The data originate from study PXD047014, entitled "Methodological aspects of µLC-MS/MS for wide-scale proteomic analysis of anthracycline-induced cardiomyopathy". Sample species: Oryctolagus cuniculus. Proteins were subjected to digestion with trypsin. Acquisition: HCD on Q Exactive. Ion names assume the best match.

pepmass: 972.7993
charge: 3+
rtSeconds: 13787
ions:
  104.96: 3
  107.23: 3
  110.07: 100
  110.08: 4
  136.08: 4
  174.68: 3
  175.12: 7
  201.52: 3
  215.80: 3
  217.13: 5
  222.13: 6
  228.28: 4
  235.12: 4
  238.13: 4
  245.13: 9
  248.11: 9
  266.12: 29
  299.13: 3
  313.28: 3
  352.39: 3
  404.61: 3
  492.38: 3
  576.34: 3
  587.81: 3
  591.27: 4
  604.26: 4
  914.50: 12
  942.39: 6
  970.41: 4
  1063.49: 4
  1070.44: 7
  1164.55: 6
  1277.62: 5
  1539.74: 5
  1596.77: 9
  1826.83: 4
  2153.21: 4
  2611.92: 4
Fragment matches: 175.12 is y1 +R, 914.50 is y9, 1063.49 is y10 +C[+45.9877], 1164.55 is y11 +T, 1277.62 is y12 +L, 1539.74 is y14 +YV, 1596.77 is y15 +G, 266.12 is b3 +AGH, 1070.44 is b9, 604.26 is b10^2 +H, 248.11 is b3-H2O, 238.13 is a3, 217.13 is int PF-CO, 235.12 is int HP, 245.13 is int PF, 299.13 is int PSN, 110.07 is immonium H, 136.08 is immonium Y
Shortlist:
1. AGHPFMWNEHLGYVLTC[+45.9877]PSNLGTGLR [fairly high, 90%]
Chemical formula: C130H194N36O35S3
Theoretical neutral mass: 2915.3669 Da
Share of listed intensity explained: 75%
Species: Oryctolagus cuniculus
Observed mass: 2915.376 Da
Residues the ladder does not order: A1-H3, P4-E9, Y13-V14, P18-L25